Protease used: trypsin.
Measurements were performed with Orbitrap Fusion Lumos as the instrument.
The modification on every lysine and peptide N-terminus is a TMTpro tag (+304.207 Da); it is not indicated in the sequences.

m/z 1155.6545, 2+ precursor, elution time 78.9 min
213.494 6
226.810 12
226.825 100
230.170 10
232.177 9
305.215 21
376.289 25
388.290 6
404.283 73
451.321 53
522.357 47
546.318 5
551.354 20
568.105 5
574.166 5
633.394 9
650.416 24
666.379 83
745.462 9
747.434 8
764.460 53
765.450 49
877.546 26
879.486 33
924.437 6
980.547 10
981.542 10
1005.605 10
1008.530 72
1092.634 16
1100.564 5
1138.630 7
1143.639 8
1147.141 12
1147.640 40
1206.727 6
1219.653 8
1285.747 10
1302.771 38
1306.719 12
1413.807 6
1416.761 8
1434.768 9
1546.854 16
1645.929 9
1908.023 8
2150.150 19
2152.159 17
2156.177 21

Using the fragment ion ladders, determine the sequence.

For precursor m/z 1155.6545 and charge 2+: neutral mass 2309.294 Da.

From a start of water plus a proton (19.018), the y ions read from the C-terminal end:
y1 451.321: +432.303 = K(+304.21)
y2 522.357: +71.036 = A
y3 650.416: +128.059 = Q
y4 764.460: +114.044 = N
y5 877.546: +113.086 = L/I
y6 1005.605: +128.059 = Q
y7 1092.634: +87.029 = S
y9 1302.771: +210.137 = maybe L/I + P; order not shown
The last y ion falls 1007.53 short of MH+, which corresponds to a stretch that the mass alone does not identify

b ions read from the N-terminal end; the starting point is a proton (1.007):
b1 404.283: +403.276 = V with the terminal +304.21
b2 551.354: +147.071 = F
b3 666.379: +115.025 = D
b4 765.450: +99.071 = V
b5 879.486: +114.036 = N
b6 1008.530: +129.044 = E
b 1546.854: +538.324 = a stretch that the mass alone does not identify

These steps get as far as VFDVNE[210.137]SQLNQAK, leaving the gaps open. L stands for leucine or isoleucine, which have the same mass.

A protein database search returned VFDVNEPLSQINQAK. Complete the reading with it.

PL weighs 210.137, for the gap of 210.137.
Its calculated mass is 2309.288 Da, and the precursor gives 2309.294.

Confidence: confident, 99%
Peak assignments: b_3 = 666.379; b_1 = 404.283; b_6 = 1008.530; y_4 = 764.460; y_1 = 451.321; b_4 = 765.450; y_2 = 522.357; y_9 = 1302.771; b_5 = 879.486; y_5 = 877.546; a_1 = 376.289; y_3 = 650.416; tag ion = 305.215; b_2 = 551.354; y_7 = 1092.634; b_11 = 1546.854; p-17^2+ = 1147.141; y_9-17 = 1285.747; y_6 = 1005.605; y_3-17 = 633.394; b_4-18 = 747.434; y_10-18 = 1413.807